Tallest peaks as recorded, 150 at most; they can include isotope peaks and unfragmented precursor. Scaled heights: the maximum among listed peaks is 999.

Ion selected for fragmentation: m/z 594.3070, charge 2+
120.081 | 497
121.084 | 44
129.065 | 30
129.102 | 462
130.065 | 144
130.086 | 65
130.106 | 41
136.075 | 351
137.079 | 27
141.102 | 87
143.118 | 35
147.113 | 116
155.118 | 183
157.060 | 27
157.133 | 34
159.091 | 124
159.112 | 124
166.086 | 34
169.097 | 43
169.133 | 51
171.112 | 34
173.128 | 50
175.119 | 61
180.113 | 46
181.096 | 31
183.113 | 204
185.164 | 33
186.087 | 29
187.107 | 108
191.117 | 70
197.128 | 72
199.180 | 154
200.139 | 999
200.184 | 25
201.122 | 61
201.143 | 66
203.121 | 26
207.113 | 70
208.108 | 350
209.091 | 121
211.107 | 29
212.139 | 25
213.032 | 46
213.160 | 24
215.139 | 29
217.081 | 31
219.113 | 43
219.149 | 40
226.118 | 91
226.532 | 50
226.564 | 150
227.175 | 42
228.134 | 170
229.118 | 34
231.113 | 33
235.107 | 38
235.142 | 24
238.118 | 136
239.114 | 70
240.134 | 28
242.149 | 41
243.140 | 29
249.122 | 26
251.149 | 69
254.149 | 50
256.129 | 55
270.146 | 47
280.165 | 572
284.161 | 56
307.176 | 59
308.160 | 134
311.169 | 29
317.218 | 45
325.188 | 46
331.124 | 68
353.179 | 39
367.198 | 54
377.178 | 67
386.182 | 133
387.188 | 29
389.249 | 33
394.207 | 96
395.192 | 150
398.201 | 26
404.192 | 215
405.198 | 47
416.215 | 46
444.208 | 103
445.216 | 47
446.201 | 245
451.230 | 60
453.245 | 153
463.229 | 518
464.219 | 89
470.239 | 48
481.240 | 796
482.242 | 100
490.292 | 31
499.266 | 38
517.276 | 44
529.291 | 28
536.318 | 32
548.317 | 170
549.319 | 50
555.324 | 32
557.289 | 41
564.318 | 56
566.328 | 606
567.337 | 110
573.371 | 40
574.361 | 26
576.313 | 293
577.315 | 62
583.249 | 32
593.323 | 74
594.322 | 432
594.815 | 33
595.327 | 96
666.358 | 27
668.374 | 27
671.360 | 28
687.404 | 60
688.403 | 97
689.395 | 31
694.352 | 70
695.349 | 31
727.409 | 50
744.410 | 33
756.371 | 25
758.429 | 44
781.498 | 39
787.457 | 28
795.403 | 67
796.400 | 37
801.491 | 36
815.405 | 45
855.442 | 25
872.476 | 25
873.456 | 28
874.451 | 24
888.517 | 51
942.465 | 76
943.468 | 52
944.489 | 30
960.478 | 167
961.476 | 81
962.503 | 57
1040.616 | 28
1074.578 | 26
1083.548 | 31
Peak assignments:
y1: 166.09
y3: 404.19
y4: 517.28
y8: 960.48
b2: 228.13
b4: 444.21
y2-H2O: 249.12
y3-H2O: 386.18
y4-H2O: 499.27
y7-H2O: 855.44
y8-H2O: 942.47
b2-NH3: 211.11
a2: 200.14
a4: 416.22
internal SEN: 331.12
immonium F: 120.08
immonium F 13C: 121.08
a2 13C: 201.14
y3-H2O 13C: 387.19
y3 13C: 405.20
y8-H2O 13C: 943.47
y8 13C: 961.48
Match: NISENIIHTF
Confidence in the match: toss-up
Neutral mass: 1186.599 Da

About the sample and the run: The sample was obtained from Fervidobacterium pennivorans DSM 9078. Sample details: strain: DSM 9078; genome: CP003260. The enzyme used for digestion was trypsin. The instrument was Orbitrap Exploris 480.